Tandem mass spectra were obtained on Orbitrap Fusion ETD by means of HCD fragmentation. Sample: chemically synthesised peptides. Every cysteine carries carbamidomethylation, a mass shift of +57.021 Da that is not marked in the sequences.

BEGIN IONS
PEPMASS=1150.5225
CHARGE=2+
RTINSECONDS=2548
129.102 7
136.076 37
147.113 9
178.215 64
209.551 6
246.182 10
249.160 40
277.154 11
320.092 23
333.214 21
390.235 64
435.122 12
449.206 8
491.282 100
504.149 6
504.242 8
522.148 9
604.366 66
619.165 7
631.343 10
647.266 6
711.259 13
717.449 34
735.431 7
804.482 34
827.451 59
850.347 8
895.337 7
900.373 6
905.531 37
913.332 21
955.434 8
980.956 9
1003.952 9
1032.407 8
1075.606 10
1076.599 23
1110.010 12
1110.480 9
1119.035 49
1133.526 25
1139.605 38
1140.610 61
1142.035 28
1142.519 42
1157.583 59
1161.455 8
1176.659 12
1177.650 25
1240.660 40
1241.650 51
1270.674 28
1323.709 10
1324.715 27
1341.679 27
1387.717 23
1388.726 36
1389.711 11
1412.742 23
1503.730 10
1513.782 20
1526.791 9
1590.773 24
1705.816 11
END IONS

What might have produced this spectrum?
YLDGM[Oxidation]DSDFTSM[Oxidation]TSLLTGSVK (almost certain, 99%)

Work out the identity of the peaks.
129.102 = y1-H2O, 136.076 = imm(Y), 147.113 = y1, 246.182 = y2, 249.160 = a2, 277.154 = b2, 320.092 = int DGM[Oxidation], 333.214 = y3, 390.235 = y4, 435.122 = int DGM[Oxidation]D, 449.206 = b4, 491.282 = y5, 604.366 = y6, 647.266 = b6-CH4SO, 711.259 = b6, 717.449 = y7, 804.482 = y8, 905.531 = y9, 913.332 = b8, 1003.952 = y19-NH3++, 1075.606 = y11-CH4SO, 1139.605 = y11, 1161.455 = b10, 1176.659 = y12-CH4SO, 1240.660 = y12, 1241.650 = y12 M+1, 1323.709 = y13-CH4SO, 1387.717 = y13, 1388.726 = y13 M+1, 1389.711 = y13 M+2

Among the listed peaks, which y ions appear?
y1, y2, y3, y4, y5, y6, y7, y8, y9, y11, y12 and y13.